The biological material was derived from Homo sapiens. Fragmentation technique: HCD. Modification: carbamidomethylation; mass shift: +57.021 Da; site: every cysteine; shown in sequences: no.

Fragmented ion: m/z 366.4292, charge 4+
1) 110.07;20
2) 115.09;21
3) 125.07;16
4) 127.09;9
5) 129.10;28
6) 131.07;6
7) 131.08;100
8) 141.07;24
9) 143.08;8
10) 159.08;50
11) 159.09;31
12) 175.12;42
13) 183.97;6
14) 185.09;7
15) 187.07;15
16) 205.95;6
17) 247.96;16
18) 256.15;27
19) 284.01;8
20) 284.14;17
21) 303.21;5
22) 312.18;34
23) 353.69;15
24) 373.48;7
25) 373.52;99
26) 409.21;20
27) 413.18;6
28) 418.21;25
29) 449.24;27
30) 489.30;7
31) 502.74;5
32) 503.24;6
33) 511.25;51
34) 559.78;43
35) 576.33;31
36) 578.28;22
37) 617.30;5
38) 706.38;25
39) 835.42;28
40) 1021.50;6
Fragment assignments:
175.12	y1+ +R
312.18	y2+ +H
449.24	y3+ +H
578.28	y4+ +E
706.38	y5+ +K
353.69	y5++
835.42	y6+ +E
418.21	y6++
1021.50	y7+ +W
511.25	y7++
559.78	y8++ +P
373.52	y8+++
617.30	y9++ +D
159.08	b2+ +SA
409.21	y6-H2O++
502.74	y7-NH3++
141.07	b2-H2O+
131.08	a2+
115.09	internal-AA-CO
143.08	internal-AA
187.07	internal-AD
256.15	internal-PW-CO
284.14	internal-PW
413.18	internal-PWE
110.07	immonium H
159.09	immonium W
503.24	y7-NH3++ 13C
Proposed sequence: SAADPWEKEHHR
P(correct): 99%
PTMs: none; Molecular formula: C63H91N21O20; Monoisotopic mass: 1461.6749 Da; Source protein: Protein PIMREG (PIMREG, Q9BSJ6); Protein positions: 151-162; Neutral mass: 1461.688 Da; Residues the ladder does not order: S1-A2